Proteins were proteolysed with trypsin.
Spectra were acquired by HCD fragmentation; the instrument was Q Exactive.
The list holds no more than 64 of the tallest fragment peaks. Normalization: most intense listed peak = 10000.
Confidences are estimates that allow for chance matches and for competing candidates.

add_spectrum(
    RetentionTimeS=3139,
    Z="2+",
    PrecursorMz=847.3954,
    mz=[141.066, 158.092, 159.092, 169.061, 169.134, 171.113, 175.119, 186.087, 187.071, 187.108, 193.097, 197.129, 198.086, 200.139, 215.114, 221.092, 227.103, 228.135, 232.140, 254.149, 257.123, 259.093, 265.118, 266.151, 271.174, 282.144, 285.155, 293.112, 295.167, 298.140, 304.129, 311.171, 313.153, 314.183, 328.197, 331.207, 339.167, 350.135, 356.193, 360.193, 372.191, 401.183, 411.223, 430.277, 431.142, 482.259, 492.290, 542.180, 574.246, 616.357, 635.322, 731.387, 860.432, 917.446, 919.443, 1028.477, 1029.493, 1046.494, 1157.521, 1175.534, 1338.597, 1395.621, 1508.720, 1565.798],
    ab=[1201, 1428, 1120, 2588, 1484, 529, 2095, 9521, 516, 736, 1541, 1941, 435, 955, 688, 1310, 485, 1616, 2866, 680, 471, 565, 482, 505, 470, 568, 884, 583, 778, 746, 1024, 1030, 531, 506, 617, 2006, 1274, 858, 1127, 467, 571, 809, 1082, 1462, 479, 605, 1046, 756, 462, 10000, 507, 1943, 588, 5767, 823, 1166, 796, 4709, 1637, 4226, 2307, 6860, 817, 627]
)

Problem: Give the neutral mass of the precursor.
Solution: 1692.776 Da, where the mass equals 2 times (m/z − 1.00728).

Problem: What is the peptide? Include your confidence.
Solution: ANIGYEEGEDWVVGR 0.99

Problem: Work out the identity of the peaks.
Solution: {"175.12": "y1", "232.14": "y2", "331.21": "y3", "430.28": "y4", "616.36": "y5", "731.39": "y6", "860.43": "y7", "917.45": "y8", "1046.49": "y9", "1175.53": "y10", "1338.60": "y11", "1395.62": "y12", "186.09": "b2", "356.19": "b4", "215.11": "y2-17", "314.18": "y3-17", "1028.48": "y9-18", "1157.52": "y10-18", "169.06": "b2-17", "282.14": "b3-17", "339.17": "b4-17", "158.09": "a2", "271.17": "a3", "328.20": "a4", "171.11": "int. IG", "187.07": "int. EG", "193.10": "int. GY-28", "200.14": "int. NI-28", "221.09": "int. GY", "228.14": "int. NI", "259.09": "int. EE", "265.12": "int. YE-28", "285.16": "int. NIG", "293.11": "int. YE", "350.14": "int. GYE", "401.18": "int. DWV", "431.14": "int. EGED", "159.09": "imm. W"}